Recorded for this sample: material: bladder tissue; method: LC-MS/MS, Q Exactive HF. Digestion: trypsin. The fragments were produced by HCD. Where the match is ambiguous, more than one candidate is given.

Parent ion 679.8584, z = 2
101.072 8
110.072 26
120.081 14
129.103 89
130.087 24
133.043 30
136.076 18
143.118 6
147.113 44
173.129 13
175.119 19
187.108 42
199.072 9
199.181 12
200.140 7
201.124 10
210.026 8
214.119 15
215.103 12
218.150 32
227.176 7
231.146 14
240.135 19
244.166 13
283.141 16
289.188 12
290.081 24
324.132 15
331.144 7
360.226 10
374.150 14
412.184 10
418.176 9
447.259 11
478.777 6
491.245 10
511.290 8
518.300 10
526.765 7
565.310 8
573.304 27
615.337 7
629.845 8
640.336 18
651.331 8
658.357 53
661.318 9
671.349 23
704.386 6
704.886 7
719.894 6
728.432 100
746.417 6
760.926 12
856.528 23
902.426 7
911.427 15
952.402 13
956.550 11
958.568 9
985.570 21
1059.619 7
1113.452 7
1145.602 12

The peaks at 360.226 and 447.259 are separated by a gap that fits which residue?
The peaks are 87.033 apart, matching serine (S) with residue mass 87.032.

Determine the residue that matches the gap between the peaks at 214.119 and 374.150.
The match is cysteine (C) with carbamidomethylation: gap 160.031, residue mass 160.031.

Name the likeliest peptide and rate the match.
1. [Carbamyl]-GLC[Carbamidomethyl]EKPLASAAAK	0.99

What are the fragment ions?
m/z 147.113: y1
m/z 218.150: y2
m/z 289.188: y3
m/z 360.226: y4
m/z 447.259: y5
m/z 518.300: y6
m/z 728.432: y8
m/z 856.528: y9
m/z 985.570: y10
m/z 1145.602: y11
m/z 573.304: y11++
m/z 629.845: y12++
m/z 214.119: b2
m/z 374.150: b3
m/z 129.103: y1-H2O
m/z 130.087: y1-NH3
m/z 200.140: y2-H2O
m/z 201.124: y2-NH3
m/z 491.245: b9-H2O++
m/z 526.765: b10-H2O++
m/z 671.349: parent-NH3++
m/z 418.176: int. C[Carbamidomethyl]EK
m/z 511.290: int. PLASAA
m/z 133.043: imm(C(cam))